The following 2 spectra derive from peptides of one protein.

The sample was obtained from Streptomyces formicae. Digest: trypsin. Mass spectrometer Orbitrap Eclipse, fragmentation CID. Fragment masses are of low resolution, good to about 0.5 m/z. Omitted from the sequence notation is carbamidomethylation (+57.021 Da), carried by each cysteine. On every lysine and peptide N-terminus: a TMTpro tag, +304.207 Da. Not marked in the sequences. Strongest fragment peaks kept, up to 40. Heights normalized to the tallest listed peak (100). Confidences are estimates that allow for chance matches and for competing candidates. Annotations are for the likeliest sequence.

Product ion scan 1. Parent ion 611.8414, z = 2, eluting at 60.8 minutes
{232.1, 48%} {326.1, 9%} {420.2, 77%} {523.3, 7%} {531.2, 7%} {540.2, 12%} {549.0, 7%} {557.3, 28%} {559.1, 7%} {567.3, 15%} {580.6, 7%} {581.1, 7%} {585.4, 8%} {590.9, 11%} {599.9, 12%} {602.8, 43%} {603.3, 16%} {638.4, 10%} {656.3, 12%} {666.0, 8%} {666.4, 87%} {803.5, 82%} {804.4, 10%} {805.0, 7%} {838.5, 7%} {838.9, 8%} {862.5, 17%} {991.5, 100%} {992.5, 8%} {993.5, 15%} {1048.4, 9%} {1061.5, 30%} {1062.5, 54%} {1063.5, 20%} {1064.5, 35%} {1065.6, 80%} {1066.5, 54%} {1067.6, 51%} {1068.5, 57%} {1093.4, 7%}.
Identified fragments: [(232.1, "y2 +GR"), (557.3, "y5 +PVE"), (656.3, "y6 +V"), (803.5, "y7 +F"), (420.2, "b1 +D"), (567.3, "b2 +F"), (666.4, "b3 +V"), (862.5, "b5 +PV"), (991.5, "b6 +E"), (1048.4, "b7 +G"), (540.2, "y5-NH3"), (638.4, "a3"), (602.8, "prec-H2O++"), (804.4, "y7 isotope"), (992.5, "b6 isotope")]
Top hit: DFVPVEGR (99%)

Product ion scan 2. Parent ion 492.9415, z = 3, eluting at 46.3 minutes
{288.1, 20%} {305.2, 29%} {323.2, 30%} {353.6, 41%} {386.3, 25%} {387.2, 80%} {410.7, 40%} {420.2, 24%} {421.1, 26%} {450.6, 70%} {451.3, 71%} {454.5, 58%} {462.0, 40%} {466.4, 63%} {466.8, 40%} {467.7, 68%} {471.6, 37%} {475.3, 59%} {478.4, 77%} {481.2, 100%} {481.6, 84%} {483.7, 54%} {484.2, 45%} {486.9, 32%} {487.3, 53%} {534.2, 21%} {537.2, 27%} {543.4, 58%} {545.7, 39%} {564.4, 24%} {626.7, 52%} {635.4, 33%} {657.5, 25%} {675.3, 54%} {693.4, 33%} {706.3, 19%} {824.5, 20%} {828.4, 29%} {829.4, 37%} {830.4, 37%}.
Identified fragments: [(288.1, "y2 +LR"), (387.2, "y3 +V"), (657.5, "y6 +NGV"), (386.3, "y7++ +N"), (635.4, "b3 +SEN"), (706.3, "b4 +A"), (410.7, "b5++ +N"), (467.7, "b6++ +N"), (545.7, "b8++ +GV"), (534.2, "y10-H2O++"), (543.4, "y5 or y10++")]
Top hit: SENANNGVVLR (99%)

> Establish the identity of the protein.
Citrate synthase (KY5_2891c, A0A291Q874).

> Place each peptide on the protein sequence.
SENANNGVVLR (2-12), DFVPVEGR (425-432).

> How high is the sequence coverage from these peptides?
Covered: 19 of 432 residues = 4%.